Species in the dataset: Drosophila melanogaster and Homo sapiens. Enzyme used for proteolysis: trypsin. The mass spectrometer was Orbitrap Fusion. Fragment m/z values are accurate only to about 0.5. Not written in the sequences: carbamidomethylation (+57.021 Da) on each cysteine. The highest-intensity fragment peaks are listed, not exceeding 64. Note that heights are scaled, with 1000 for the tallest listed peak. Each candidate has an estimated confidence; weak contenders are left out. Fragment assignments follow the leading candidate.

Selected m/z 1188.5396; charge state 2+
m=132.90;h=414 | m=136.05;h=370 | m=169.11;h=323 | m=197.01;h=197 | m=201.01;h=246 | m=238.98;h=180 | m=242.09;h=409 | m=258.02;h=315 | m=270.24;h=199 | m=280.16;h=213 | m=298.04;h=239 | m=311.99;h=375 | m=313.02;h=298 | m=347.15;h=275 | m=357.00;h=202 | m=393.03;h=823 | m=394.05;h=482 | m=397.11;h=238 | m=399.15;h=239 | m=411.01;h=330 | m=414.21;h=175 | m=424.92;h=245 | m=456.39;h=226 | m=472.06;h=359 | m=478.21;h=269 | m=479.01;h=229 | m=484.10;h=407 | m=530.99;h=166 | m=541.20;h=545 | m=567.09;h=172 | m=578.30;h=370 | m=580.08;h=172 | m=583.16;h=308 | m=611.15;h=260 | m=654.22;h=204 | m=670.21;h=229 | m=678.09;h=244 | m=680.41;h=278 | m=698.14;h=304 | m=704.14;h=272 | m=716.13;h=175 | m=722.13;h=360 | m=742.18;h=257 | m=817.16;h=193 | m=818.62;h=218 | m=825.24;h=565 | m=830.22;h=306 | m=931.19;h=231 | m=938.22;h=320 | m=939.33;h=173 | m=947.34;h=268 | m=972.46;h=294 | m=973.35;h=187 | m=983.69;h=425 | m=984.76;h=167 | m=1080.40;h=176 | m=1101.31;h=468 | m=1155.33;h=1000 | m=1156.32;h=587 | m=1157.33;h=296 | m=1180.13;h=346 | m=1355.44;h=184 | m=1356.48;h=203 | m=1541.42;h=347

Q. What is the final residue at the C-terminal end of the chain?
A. Arginine, symbol R.

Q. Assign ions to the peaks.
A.
  258.02 y2-H2O
  347.15 y3
  393.03 b3-H2O
  411.01 b3
  478.21 y4
  578.30 y10++
  678.09 y6
  704.14 b6-H2O
  722.13 b6
  817.16 b7-H2O
  825.24 y7
  938.22 y8
  939.33 y8 M+1
  983.69 y17++
  1080.40 a9 or y9-H2O
  1155.33 y10
  1156.32 y10 M+1
  1355.44 y12
  1541.42 y13

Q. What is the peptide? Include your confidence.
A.
- YSCPVDIWSIGCIFAEMATR: almost certain, 99%

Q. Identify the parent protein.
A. Cyclin-dependent kinase 1 (Cdk1, P23572, Drosophila melanogaster), residues 181 to 200.

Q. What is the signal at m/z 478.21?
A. m/z 478.21 is due to y4, that is, the last 4 residues (MATR), charge 1+.

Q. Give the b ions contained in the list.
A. b3 and b6.